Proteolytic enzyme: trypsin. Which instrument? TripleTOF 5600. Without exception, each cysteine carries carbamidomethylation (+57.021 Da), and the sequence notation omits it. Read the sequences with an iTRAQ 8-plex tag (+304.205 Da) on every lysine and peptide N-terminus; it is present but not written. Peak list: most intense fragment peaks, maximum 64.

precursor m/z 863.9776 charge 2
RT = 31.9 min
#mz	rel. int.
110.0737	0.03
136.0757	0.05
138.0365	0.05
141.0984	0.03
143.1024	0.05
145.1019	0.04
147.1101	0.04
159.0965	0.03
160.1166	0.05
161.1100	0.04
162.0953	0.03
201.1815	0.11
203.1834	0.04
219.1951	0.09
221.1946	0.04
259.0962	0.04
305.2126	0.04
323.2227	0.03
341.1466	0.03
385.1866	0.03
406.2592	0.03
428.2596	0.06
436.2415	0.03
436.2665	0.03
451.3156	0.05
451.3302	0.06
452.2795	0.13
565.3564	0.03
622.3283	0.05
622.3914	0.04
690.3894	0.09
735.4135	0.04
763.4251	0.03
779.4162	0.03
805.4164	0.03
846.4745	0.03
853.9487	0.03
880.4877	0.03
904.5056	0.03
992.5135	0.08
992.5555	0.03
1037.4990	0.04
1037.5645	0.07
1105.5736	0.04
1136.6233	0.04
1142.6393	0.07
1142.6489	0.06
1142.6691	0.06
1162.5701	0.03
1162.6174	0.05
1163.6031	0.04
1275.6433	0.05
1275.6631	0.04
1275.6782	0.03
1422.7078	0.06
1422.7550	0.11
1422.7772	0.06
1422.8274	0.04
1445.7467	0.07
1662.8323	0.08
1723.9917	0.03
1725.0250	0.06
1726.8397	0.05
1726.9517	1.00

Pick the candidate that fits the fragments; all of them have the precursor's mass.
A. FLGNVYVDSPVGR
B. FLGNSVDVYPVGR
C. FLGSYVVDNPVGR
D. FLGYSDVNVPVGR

B
b and y ions with a match: 7 for A, 12 for B, 7 for C and 7 for D.

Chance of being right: 99%
Ion assignments:
428.2596  y4
690.3894  y6
805.4164  y7
904.5056  y8
1105.5736  y10
1162.5701  y11
1275.6631  y12
452.2795  b1
565.3564  b2
622.3914  b3
1037.5645  b7
1136.6233  b8
136.0757  imm Y
305.2126  intact tag